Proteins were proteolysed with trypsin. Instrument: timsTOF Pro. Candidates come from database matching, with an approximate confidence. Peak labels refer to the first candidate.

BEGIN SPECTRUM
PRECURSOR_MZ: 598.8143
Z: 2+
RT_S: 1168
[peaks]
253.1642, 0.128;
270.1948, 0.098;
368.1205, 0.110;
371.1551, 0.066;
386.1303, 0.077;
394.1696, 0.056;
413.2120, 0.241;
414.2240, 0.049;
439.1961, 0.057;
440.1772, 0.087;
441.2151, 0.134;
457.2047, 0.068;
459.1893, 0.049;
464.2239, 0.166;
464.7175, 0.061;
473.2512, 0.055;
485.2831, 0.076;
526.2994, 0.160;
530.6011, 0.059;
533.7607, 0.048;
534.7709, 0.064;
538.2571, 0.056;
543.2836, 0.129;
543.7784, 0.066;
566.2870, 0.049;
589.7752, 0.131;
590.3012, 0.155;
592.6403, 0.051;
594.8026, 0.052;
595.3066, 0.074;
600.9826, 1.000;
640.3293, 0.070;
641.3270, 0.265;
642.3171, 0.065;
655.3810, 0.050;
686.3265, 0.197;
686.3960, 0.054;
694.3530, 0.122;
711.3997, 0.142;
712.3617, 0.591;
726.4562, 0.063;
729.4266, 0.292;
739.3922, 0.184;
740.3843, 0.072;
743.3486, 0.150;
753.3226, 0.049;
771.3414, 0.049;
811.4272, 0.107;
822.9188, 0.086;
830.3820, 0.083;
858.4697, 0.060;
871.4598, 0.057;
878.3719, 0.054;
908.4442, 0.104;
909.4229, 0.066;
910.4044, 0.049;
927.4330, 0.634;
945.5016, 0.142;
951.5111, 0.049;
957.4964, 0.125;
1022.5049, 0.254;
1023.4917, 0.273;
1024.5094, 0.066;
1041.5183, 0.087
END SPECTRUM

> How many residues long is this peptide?
The peptide has 11 residues.

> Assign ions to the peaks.
y6 = 686.3265 | y7 +G = 743.3486 | y8 +S = 830.3820 | y9 +P = 927.4330 | y9++ = 464.2239 | b2 +LR = 270.1948 | b7 = 739.3922 | b10 +PAD = 1022.5049 | y4-NH3 = 441.2151 | y9-H2O = 909.4229 | y9-NH3 = 910.4044 | y10-NH3++ = 533.7607 | b2-NH3 = 253.1642 | a7 = 711.3997 | precursor-NH3++ = 590.3012

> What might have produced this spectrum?
LRPSGPMPADR
Confidence in the match: 0.99
Next best: nothing close

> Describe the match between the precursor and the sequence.
Referenced to the computed m/z of 598.8139, the error is +0.7 ppm.

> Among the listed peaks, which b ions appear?
b2, b7 and b10.

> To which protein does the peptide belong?
Neural cell adhesion molecule L1 (L1CAM, P32004), residues 277 to 287.